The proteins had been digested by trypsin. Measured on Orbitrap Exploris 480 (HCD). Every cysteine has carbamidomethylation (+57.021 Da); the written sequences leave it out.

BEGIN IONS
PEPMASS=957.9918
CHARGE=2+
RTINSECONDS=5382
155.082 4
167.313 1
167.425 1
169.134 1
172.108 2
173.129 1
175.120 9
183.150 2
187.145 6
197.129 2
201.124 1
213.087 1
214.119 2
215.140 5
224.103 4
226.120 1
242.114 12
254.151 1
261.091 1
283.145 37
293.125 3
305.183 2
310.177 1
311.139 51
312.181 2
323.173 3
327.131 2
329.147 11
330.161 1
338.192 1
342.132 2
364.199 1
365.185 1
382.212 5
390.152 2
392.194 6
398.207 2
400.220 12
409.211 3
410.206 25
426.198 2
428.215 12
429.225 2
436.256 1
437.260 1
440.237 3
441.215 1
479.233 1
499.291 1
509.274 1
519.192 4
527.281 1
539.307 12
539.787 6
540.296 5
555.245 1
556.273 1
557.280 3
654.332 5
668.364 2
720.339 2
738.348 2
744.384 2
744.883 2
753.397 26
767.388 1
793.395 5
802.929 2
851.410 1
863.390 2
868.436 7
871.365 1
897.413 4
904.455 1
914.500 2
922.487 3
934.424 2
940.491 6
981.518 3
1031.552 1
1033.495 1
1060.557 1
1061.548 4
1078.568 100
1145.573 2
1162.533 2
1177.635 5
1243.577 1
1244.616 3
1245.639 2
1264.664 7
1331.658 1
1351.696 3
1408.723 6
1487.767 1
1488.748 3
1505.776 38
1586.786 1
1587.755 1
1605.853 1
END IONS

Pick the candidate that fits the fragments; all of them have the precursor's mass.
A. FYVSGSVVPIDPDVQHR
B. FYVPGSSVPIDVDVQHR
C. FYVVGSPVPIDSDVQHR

B, FYVPGSSVPIDVDVQHR. b and y ions matched in the spectrum: 10 for A, 19 for B and 11 for C.

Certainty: 99%
Interpreted peaks: {"PG internal": 155.08, "VP-CO internal": 169.13, "y1": 175.12, "VP internal": 197.13, "PGS-H2O internal": 224.10, "PGS internal": 242.11, "VPG internal": 254.15, "a2": 283.15, "b2-H2O": 293.13, "b2": 311.14, "y2": 312.18, "PGSS internal": 329.15, "a3": 382.21, "b3-H2O": 392.19, "b3": 410.21, "PGSSV internal": 428.22, "y3": 440.24, "y4": 539.31, "y9++": 539.79, "y5": 654.33, "b7-H2O": 720.34, "b7": 738.35, "y14-H2O++": 744.38, "y14-NH3++": 744.88, "y6": 753.40, "y15++": 802.93, "y7-NH3": 851.41, "y7": 868.44, "y8": 981.52, "y9-H2O": 1060.56, "y9-NH3": 1061.55, "y9": 1078.57, "y10": 1177.64, "y11": 1264.66, "y12": 1351.70, "y13": 1408.72, "y14-H2O": 1487.77, "y14-NH3": 1488.75, "y14": 1505.78, "b15-NH3": 1586.79}